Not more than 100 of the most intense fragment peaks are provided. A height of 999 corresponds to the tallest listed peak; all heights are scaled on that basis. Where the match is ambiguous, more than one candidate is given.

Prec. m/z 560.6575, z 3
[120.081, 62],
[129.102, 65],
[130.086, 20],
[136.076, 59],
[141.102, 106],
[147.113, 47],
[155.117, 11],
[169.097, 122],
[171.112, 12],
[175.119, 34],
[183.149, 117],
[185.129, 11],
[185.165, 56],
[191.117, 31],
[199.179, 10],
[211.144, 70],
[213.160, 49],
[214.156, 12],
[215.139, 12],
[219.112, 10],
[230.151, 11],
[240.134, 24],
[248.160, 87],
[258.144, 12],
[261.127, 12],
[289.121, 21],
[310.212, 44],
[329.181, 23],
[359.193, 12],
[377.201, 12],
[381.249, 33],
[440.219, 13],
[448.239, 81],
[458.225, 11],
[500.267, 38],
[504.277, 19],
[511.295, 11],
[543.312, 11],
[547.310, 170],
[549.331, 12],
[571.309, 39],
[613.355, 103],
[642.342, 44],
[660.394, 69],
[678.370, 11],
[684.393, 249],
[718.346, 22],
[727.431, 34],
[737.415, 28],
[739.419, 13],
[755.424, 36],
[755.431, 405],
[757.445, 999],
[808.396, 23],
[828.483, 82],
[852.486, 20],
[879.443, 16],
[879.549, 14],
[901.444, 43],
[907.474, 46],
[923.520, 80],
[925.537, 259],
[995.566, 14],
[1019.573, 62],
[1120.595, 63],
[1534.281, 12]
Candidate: KEEILAAPAPIVAETK
Match confidence: 0.99
PTMs: none | Calculated mass: 1678.9505 Da | Error: +0.1 ppm | Share of listed intensity explained: 81% | Bonds covered: 13 of 15 | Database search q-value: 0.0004 | Protein: Patellin-2 (PATL2, Q56ZI2) | Order not shown by the fragments: K1-E2, E3-I4
Interpreted peaks:
y7: 757.445
b7: 755.431
y9: 925.537
b6: 684.393
y5: 547.310
int. AP: 169.097
int. PI-CO: 183.149
int. AP-CO: 141.102
b5: 613.355
y2: 248.160
y8: 828.483
y4: 448.239
b9: 923.520
int. PI: 211.144
y6: 660.394
y1-H2O: 129.102
int. IV-CO: 185.165
int. IV: 213.160
y1: 147.113
int. PIV: 310.212
b4: 500.267
a7: 727.431
int. APIV: 381.249
b7-H2O: 737.415
b2-H2O: 240.134
y1-NH3: 130.086
b8: 852.486
int. VA: 171.112
b2: 258.144
a3: 359.193
y3: 377.201
a2: 230.151
int. LA: 185.129

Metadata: The sample was taken from Arabidopsis thaliana. Sample details: strain: Col-0; material: root; treatment: biotin 150 µM, 1 h; extract: streptavidin pull-down of biotinylated proteins. Peptides were produced with trypsin as the protease. The instrument used was Q Exactive HF. These are deconvoluted peaks, so an ion of higher charge, the precursor included, can appear at its 1+ m/z.